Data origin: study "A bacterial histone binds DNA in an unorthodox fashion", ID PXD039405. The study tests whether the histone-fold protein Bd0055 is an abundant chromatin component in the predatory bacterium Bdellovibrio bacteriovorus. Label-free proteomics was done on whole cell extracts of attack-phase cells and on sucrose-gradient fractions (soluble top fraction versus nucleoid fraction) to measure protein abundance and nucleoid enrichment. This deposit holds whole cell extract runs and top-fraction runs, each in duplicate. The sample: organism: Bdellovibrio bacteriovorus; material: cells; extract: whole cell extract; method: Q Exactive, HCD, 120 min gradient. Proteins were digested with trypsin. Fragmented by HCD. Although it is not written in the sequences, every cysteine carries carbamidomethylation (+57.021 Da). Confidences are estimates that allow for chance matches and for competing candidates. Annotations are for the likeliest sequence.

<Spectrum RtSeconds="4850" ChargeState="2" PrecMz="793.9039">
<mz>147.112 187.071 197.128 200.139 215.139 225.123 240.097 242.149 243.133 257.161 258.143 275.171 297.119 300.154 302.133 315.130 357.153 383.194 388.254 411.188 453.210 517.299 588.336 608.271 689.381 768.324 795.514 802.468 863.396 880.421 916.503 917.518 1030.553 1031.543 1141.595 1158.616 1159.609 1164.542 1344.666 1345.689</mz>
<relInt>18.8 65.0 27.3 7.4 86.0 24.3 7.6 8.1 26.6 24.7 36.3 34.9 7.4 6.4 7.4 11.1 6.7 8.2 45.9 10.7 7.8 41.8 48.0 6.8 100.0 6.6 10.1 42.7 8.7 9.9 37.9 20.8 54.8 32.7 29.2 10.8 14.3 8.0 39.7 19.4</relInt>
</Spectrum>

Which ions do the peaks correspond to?
mz,ion
147.112,y1
187.071,int(GE)
215.139,a2
225.123,b2-H2O
242.149,int(IQ)
243.133,b2
257.161,y2-H2O
258.143,y2-NH3
275.171,y2
297.119,int(GEQ-H2O)
300.154,b3
302.133,int(TAE)
315.130,int(GEQ)
357.153,int(QNN)
388.254,y3
411.188,b4-H2O
517.299,y4
588.336,y5
689.381,y6
768.324,b7-NH3
802.468,y7
880.421,b8-H2O
916.503,y8
1030.553,y9
1141.595,y10-NH3
1158.616,y10
1159.609,y10 M+1
1344.666,y12

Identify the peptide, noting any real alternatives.
1. EIGEQNNLTAEIQK: near certain

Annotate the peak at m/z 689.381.
Ion: y6. m/z: 689.381. Corresponds to the last 6 residues (TAEIQK), charge 1+.

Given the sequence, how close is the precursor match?
Calculation gives m/z 793.9047, hence an error of -1.0 ppm.

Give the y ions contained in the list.
y1, y2, y3, y4, y5, y6, y7, y8, y9, y10 and y12.